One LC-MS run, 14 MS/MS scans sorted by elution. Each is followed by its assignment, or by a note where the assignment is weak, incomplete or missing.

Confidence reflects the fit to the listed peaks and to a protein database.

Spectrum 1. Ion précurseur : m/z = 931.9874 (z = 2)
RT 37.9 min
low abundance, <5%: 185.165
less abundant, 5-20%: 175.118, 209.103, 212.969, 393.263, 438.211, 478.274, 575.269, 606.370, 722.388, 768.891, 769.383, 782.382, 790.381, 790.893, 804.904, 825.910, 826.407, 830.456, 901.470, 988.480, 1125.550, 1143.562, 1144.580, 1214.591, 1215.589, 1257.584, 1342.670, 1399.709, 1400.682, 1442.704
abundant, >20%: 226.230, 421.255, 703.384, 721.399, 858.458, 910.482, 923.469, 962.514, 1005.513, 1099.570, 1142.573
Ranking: not identified

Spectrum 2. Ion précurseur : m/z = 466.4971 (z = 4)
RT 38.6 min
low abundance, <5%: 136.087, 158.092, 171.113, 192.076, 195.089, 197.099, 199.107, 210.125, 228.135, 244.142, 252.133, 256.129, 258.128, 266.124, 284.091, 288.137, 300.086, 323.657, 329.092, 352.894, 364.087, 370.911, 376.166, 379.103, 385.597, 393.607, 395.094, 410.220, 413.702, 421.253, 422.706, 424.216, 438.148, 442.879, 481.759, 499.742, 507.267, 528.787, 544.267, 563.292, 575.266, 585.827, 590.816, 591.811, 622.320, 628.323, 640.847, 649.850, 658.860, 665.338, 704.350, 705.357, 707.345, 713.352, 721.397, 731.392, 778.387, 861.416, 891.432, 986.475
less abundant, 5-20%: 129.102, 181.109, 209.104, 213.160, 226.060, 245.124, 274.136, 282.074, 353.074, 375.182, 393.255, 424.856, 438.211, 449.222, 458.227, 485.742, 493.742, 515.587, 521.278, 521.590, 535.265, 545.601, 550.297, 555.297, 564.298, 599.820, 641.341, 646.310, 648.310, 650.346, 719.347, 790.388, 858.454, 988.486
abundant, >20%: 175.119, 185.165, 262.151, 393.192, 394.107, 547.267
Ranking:
1. VIAHGKDHPTAATK[Carbamyl]MSR, probability 90%
Modifications: carbamylation on K14
Elemental formula: C78H131N27O24S
Residues whose order the peaks leave open: V1-I2, G5-D7, P9-T10
Fragment annotation: y1 (175.119) | y2 (262.151) | y3 (393.192) | y3^2 (197.099) | y4 (564.298) | y5 (665.338) | y14^2 (790.388) | b2 (213.160) | b4 (421.253) | b7 (721.397) | b8 (858.454) | b10^2 (528.787) | b12^2 (599.820) | b13^2 (650.346) | y1-NH3 (158.092) | y2-H2O (244.142) | y2-NH3 (245.124) | y3-H2O (375.182) | y3-NH3 (376.166) | y4-NH3 (547.267) | y4-NH3^2 (274.136) | y5-NH3 (648.310) | y6-NH3 (719.347) | y8-NH3 (891.432) | y9-NH3 (988.486) | y13-NH3^2 (713.352) | b11-H2O^2 (555.297) | b12-H2O^2 (590.816) | b13-H2O^2 (641.341) | a2 (185.165) | internal PT-CO (171.113) | internal AH-CO (181.109) | internal HG (195.089) | internal PT (199.107) | internal AH (209.104) | internal AHG (266.124) | internal HGKD (438.211)

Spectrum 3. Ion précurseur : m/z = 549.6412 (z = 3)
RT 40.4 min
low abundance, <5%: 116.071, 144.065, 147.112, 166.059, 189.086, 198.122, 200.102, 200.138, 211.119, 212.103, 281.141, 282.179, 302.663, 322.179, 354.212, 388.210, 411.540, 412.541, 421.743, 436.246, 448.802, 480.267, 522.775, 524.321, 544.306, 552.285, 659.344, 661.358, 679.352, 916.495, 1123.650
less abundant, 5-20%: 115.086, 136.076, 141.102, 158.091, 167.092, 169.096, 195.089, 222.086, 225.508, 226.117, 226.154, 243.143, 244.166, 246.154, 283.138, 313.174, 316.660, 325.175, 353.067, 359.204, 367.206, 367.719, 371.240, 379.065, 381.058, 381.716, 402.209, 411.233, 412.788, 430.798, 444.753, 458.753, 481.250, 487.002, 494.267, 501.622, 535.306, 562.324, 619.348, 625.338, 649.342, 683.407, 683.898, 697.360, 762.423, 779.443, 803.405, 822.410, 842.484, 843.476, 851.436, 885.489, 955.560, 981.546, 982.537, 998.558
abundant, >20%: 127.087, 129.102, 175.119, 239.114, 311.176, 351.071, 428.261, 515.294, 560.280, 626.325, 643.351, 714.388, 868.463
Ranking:
1. THKNPALK[Carbamyl]AQSGPVR, probability 90%
Modifications: carbamylation on K8
Elemental formula: C70H119N25O21
Residues whose order the peaks leave open: T1-H2, P13-V14
Fragment annotation: y1 (175.119) | y3 (371.240) | y4 (428.261) | y5 (515.294) | y6 (643.351) | y6^2 (322.179) | y7 (714.388) | y8 (885.489) | y10^2 (535.306) | b2 (239.114) | b3 (367.206) | b4 (481.250) | b6 (649.342) | b6^2 (325.175) | b7 (762.423) | b7^2 (381.716) | y1-NH3 (158.091) | y3-NH3 (354.212) | y4-NH3 (411.233) | y6-H2O (625.338) | y6-NH3 (626.325) | y6-H2O^2 (313.174) | y7-NH3 (697.360) | y8-NH3 (868.463) | y9-NH3 (981.546) | b5-NH3^2 (281.141) | b6-NH3^2 (316.660) | b8-NH3 (916.495) | b8-NH3^2 (458.753) | b9-NH3^2 (494.267) | a2 (211.119) | internal PA-CO (141.102) | internal PA (169.096) | internal AQ (200.102) | internal NP (212.103) | internal KN (243.143) | internal PAL (282.179) | internal NPA (283.138) | internal PALK[Carbamyl]A (524.321)

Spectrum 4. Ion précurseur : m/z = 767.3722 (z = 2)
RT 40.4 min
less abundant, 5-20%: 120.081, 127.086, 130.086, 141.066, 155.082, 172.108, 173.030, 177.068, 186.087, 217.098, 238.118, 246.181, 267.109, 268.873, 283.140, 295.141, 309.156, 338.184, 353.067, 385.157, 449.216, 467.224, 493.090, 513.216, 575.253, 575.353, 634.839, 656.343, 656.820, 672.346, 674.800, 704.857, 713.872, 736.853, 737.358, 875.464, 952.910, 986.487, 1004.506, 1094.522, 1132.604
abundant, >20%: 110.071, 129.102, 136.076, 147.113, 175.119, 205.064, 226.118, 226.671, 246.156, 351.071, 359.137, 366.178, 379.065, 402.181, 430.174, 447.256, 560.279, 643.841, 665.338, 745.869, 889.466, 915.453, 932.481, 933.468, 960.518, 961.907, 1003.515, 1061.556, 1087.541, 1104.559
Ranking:
1. M[Oxidation]GPGATAGGAEK[Carbamyl]SNVK, probability 30%
Fragment annotation: y1 (147.113) | y2 (246.181) | y4 (447.256) | y8 (875.464) | y9 (932.481) | y10 (1003.515) | y11 (1104.559) | y14^2 (665.338) | b2 (205.064) | b4 (359.137) | b5 (430.174) | y1-H2O (129.102) | y1-NH3 (130.086) | y9-NH3 (915.453) | y10-NH3 (986.487) | y11-NH3 (1087.541) | y14-H2O^2 (656.343) | y14-NH3^2 (656.820) | b2-CH4SO (141.066) | b3-CH4SO (238.118) | b4-CH4SO (295.141) | b5-CH4SO (366.178) | b6-CH4SO (467.224) | b6-H2O (513.216) | a2 (177.068) | a5 (402.181) | internal AGG (186.087) | internal PGA (226.118) | internal GPGA (283.140)

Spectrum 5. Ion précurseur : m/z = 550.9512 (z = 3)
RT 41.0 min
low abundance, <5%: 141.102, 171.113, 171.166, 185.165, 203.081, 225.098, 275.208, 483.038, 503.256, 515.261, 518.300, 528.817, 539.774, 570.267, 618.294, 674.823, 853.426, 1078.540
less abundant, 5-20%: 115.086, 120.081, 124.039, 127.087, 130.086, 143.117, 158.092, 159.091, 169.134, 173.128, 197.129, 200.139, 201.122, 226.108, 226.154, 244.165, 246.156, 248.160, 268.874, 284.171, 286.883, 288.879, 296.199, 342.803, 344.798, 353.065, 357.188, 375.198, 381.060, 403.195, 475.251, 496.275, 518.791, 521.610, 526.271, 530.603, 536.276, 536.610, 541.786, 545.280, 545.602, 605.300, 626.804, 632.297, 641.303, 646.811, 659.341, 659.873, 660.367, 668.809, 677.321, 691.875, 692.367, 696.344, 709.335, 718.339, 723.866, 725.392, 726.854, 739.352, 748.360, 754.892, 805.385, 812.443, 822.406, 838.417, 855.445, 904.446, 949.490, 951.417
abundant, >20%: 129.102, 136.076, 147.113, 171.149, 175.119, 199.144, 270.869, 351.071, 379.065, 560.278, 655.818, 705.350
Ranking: unassigned

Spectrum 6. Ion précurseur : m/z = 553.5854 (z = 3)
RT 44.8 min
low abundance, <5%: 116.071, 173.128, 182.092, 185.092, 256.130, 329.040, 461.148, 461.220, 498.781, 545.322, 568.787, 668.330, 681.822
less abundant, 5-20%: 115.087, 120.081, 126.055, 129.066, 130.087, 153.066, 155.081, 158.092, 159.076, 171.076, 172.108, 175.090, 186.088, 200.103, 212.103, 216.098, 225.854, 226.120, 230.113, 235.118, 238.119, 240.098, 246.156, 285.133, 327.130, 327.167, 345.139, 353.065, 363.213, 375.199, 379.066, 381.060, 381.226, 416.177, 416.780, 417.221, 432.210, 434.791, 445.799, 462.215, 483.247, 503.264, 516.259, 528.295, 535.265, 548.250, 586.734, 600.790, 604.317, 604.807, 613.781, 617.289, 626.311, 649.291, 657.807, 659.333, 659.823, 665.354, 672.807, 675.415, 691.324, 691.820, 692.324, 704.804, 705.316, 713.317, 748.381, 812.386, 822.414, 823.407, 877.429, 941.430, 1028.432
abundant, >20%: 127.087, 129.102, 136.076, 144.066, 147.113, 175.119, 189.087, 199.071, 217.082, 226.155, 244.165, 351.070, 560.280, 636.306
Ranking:
1. DTQAMK[Carbamyl]EM[Oxidation]HFHPK, probability 45%
Fragment annotation: y1 (147.113) | y2 (244.165) | y3 (381.226) | y4 (528.295) | y5 (665.354) | y6 (812.386) | y7 (941.430) | y10^2 (657.807) | b2 (217.082) | b3 (345.139) | b4 (416.177) | y1-H2O (129.102) | y1-NH3 (130.087) | y2-H2O (226.155) | y3-H2O (363.213) | y7-CH4SO (877.429) | y7-H2O^2 (462.215) | y9-NH3^2 (613.781) | y10-NH3^2 (649.291) | y11-NH3^2 (713.317) | b2-H2O (199.071) | b3-H2O (327.130) | a2 (189.087) | immonium F (120.081)

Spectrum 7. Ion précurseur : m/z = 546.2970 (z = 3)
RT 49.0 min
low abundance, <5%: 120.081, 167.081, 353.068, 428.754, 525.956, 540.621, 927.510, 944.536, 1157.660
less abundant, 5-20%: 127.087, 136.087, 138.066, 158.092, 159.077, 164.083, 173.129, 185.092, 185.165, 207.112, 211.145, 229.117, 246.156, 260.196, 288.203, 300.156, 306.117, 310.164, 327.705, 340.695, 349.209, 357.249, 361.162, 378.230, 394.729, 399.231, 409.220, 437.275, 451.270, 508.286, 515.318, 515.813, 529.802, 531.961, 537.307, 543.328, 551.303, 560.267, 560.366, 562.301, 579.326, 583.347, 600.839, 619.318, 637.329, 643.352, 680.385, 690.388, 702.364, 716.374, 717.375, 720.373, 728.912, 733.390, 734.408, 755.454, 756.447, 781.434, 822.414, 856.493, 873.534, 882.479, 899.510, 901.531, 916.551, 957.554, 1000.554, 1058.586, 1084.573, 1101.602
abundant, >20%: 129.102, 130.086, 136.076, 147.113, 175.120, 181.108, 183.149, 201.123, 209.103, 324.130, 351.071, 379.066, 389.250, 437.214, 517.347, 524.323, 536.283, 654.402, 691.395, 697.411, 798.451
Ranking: unassigned

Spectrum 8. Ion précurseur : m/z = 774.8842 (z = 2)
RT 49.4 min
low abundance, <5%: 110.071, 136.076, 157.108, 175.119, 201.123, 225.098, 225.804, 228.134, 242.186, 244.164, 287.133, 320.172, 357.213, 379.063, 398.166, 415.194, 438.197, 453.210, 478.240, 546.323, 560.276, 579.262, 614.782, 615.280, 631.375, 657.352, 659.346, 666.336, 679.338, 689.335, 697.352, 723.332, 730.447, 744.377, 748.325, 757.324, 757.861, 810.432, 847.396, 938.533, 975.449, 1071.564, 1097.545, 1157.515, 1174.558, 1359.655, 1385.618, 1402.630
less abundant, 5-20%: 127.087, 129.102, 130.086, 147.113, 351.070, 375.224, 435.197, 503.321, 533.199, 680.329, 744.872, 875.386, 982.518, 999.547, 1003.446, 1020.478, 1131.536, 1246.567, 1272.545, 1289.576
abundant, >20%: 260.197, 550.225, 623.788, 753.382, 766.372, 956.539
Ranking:
1. RYDDPEVQK[Carbamyl]DIK, probability 90%
Modifications: carbamylation on K9
Elemental formula: C66H105N19O24
Residues whose order the peaks leave open: R1-Y2, P5-V7
Fragment annotation: y1 (147.113) | y2 (260.197) | y3 (375.224) | y4 (546.323) | y8 (999.547) | b2 (320.172) | b3 (435.197) | b4 (550.225) | b7 (875.386) | b7^2 (438.197) | b8 (1003.446) | b10 (1289.576) | y1-H2O (129.102) | y1-NH3 (130.086) | y2-H2O (242.186) | y3-H2O (357.213) | y5-NH3 (657.352) | y8-NH3 (982.518) | y9-NH3 (1097.545) | b4-NH3 (533.199) | b9-NH3 (1157.515) | b9-NH3^2 (579.262) | b10-NH3 (1272.545) | a7 (847.396) | a8 (975.449) | parent-NH3^2 (766.372) | internal VQ (228.134) | internal K[Carbamyl]D (287.133) | internal QK[Carbamyl]D (415.194) | immonium Y (136.076)

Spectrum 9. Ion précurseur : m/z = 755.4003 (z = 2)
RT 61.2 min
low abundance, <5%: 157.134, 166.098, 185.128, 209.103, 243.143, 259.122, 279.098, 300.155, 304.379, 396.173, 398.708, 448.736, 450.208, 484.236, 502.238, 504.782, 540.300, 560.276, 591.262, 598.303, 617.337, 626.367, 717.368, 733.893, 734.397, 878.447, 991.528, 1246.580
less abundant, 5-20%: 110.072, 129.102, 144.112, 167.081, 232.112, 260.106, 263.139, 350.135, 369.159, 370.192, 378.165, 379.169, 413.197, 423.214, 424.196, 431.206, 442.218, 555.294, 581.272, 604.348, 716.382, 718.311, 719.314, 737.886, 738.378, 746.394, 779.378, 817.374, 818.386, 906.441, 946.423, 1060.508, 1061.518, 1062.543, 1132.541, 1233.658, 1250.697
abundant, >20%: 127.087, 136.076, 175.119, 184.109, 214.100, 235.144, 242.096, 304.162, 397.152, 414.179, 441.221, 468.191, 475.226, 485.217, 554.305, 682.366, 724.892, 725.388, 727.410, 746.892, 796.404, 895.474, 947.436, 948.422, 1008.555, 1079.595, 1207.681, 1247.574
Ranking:
1. QMK[Carbamyl]ALVNQLHER, probability 90%
Modifications: carbamylation on K3
Elemental formula: C63H108N22O19S
Residues whose order the peaks leave open: Q1-M2
Fragment annotation: y1 (175.119) | y2 (304.162) | y3 (441.221) | y4 (554.305) | y5 (682.366) | y6 (796.404) | y6^2 (398.708) | y7 (895.474) | y8 (1008.555) | y8^2 (504.782) | y9 (1079.595) | y9^2 (540.300) | y10 (1250.697) | b2 (260.106) | b3 (431.206) | y3-H2O (423.214) | y3-NH3 (424.196) | y6-NH3 (779.378) | y7-NH3 (878.447) | y8-NH3 (991.528) | y10-NH3 (1233.658) | y10-NH3^2 (617.337) | b2-H2O (242.096) | b3-H2O (413.197) | b3-NH3 (414.179) | b4-H2O (484.236) | b4-NH3 (485.217) | b5-NH3 (598.303) | a2 (232.112) | parent-H2O^2 (746.394) | parent-NH3^2 (746.892) | internal AL-CO (157.134) | internal AL (185.128) | internal K[Carbamyl]A (243.143) | immonium H (110.072)

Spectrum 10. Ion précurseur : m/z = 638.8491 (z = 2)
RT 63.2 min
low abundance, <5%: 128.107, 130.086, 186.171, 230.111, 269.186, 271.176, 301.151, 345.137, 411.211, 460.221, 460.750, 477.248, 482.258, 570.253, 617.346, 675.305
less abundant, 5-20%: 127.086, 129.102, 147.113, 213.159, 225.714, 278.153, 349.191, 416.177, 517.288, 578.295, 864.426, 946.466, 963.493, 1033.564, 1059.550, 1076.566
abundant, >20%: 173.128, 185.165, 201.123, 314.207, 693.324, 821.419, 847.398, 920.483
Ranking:
1. SILVK[Carbamyl]DTQAMK, probability 90%
Modifications: carbamylation on K5
Elemental formula: C54H97N15O18S
Residues whose order the peaks leave open: S1-I2
Fragment annotation: y1 (147.113) | y2 (278.153) | y3 (349.191) | y4 (477.248) | y5 (578.295) | y6 (693.324) | y7 (864.426) | y8 (963.493) | y9 (1076.566) | b2 (201.123) | b3 (314.207) | y1-H2O (129.102) | y1-NH3 (130.086) | y4-NH3 (460.221) | y7-NH3 (847.398) | y8-NH3 (946.466) | y9-NH3 (1059.550) | a2 (173.128) | internal LV-CO (185.165) | internal LV (213.159) | internal VK[Carbamyl] (271.176) | internal TQA (301.151) | internal DTQ (345.137) | internal DTQA (416.177)

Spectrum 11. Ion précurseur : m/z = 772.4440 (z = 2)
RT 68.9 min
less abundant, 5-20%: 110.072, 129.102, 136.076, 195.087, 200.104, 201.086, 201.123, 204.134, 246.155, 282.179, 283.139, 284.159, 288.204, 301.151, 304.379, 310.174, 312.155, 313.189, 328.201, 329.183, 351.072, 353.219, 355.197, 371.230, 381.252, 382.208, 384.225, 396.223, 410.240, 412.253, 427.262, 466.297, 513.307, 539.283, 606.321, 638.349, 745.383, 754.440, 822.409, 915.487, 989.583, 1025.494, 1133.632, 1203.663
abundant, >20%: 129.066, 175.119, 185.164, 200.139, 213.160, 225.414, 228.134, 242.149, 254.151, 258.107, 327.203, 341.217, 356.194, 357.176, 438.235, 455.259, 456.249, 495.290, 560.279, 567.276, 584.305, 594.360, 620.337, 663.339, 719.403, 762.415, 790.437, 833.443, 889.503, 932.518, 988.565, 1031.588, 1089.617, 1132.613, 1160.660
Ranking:
1. VLQATVVAVGSGSK[Carbamyl]GK, probability 85%
Modifications: carbamylation on K14
Elemental formula: C66H118N20O22
Residues whose order the peaks leave open: V1-L2, S11-K14, G15-K16
Fragment annotation: y2 (204.134) | y6 (606.321) | y7 (663.339) | y8 (762.415) | y9 (833.443) | y10 (932.518) | y11 (1031.588) | y12 (1132.613) | y13 (1203.663) | b2 (213.160) | b3 (341.217) | b4 (412.253) | b5 (513.307) | y1-H2O (129.102) | y8-NH3 (745.383) | y10-NH3 (915.487) | b5-H2O (495.290) | b6-H2O (594.360) | a2 (185.164) | internal AVG (228.134) | internal QAT-H2O (283.139) | internal QAT (301.151) | internal LQA (313.189) | internal VAVG (327.203) | internal ATVV (371.230)

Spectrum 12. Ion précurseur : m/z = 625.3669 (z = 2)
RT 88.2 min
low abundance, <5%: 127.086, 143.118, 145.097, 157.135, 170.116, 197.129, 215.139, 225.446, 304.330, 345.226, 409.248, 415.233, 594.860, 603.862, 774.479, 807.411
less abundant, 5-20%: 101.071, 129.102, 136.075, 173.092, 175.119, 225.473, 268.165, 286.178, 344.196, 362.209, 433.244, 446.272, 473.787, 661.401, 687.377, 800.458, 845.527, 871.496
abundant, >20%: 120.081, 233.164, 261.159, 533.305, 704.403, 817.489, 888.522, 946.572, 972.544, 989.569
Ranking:
1. FITALK[Carbamyl]STGLR, probability 90%
Modifications: carbamylation on K6
Elemental formula: C56H96N16O16
Residues whose order the peaks leave open: F1-I2, G9-L10
Fragment annotation: y1 (175.119) | y3 (345.226) | y4 (446.272) | y5 (533.305) | y6 (704.403) | y7 (817.489) | y7^2 (409.248) | y8 (888.522) | y9 (989.569) | b2 (261.159) | b3 (362.209) | b4 (433.244) | y6-NH3 (687.377) | y7-NH3 (800.458) | y8-NH3 (871.496) | y9-NH3 (972.544) | b3-H2O (344.196) | b4-H2O (415.233) | a2 (233.164) | internal TA-CO (145.097) | internal TA (173.092) | internal IT-H2O (197.129) | internal IT (215.139) | internal ITA-H2O (268.165) | internal ITA (286.178) | immonium F (120.081)

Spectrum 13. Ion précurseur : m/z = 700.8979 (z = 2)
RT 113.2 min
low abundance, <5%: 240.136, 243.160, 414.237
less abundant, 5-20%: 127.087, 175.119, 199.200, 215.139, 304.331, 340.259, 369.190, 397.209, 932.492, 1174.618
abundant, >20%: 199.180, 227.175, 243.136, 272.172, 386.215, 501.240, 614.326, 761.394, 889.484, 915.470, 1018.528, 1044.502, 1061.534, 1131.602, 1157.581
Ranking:
1. LLIEK[Carbamyl]FIDNPR, probability 90%
Modifications: carbamylation on K5
Elemental formula: C64H105N17O18
Residues whose order the peaks leave open: none
Fragment annotation: y1 (175.119) | y2 (272.172) | y3 (386.215) | y4 (501.240) | y5 (614.326) | y6 (761.394) | y7 (932.492) | y8 (1061.534) | y9 (1174.618) | b2 (227.175) | b3 (340.259) | y3-NH3 (369.190) | y7-NH3 (915.470) | y8-NH3 (1044.502) | a2 (199.180) | internal IE-CO (215.139) | internal IE (243.136) | internal IEK[Carbamyl] (414.237)

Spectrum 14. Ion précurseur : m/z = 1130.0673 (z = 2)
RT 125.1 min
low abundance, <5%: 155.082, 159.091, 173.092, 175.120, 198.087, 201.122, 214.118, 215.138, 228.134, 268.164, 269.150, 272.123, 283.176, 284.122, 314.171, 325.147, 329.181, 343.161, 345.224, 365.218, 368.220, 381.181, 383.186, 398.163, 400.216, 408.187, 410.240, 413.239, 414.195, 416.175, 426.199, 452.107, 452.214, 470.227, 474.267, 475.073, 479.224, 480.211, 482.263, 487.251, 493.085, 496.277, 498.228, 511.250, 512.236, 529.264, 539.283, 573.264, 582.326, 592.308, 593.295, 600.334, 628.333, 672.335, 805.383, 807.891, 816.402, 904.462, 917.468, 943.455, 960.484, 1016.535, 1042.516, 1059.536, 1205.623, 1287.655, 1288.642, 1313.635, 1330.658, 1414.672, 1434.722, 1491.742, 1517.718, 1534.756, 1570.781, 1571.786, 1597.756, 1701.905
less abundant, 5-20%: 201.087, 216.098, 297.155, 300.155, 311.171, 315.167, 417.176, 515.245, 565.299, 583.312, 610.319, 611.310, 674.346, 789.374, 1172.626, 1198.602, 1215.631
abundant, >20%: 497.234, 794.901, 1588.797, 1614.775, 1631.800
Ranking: unknown

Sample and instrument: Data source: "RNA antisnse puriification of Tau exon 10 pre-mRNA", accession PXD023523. Taxon: Homo sapiens. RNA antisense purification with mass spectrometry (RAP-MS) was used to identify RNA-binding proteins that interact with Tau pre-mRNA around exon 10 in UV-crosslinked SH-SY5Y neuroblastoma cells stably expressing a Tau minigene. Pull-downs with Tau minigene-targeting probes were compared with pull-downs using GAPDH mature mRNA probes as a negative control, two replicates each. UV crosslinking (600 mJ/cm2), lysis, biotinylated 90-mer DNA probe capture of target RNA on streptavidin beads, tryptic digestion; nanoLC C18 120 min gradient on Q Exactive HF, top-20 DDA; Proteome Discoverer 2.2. Recorded for this sample: strain: SH-SY5Y; material: cells; genotype: stably expressing Tau minigene; treatment: Tau minigene pre-mRNA probe pull-down; extract: RNA antisense purification after UV crosslinking. The peptides result from digestion with trypsin. MS2 spectra: HCD, acquired on Q Exactive HF.